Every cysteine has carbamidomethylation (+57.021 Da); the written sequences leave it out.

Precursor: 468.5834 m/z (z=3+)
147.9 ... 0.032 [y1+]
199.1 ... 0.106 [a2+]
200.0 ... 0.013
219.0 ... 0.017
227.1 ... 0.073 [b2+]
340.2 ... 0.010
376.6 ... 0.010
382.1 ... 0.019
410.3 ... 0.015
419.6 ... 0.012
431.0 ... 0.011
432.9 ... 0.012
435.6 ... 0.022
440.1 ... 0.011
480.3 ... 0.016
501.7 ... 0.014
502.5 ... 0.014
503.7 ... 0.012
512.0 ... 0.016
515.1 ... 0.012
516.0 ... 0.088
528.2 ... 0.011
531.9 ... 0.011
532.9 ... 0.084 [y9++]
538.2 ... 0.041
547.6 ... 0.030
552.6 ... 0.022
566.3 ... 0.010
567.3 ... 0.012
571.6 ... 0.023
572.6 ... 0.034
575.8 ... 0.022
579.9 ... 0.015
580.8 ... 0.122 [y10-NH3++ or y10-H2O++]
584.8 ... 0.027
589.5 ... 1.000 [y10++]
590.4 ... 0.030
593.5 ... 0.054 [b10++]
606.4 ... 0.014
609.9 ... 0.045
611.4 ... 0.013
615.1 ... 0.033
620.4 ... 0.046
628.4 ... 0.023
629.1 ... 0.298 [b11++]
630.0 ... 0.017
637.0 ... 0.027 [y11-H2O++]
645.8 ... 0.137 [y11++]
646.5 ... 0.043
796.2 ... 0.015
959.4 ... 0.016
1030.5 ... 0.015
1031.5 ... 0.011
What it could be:
1. LLLMHNKTYAAE, probability 98%
Mods: none; Precursor mass error: +0.4 ppm; Explained intensity: 68%; Backbone bonds with an ion: 5 of 11; Precursor neutral mass: 1402.728 Da; Residues whose order the peaks leave open: M4-A10

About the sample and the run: Sample organism: Schizosaccharomyces pombe OY26. The sample: strain: oy26; material: whole cell lysate; extract: in-gel digest with GluC. Enzyme: Glu-C. The instrument was LTQ Orbitrap Elite, and the fragmentation method was CID. Low-resolution MS/MS; allow 0.5 m/z on fragment masses.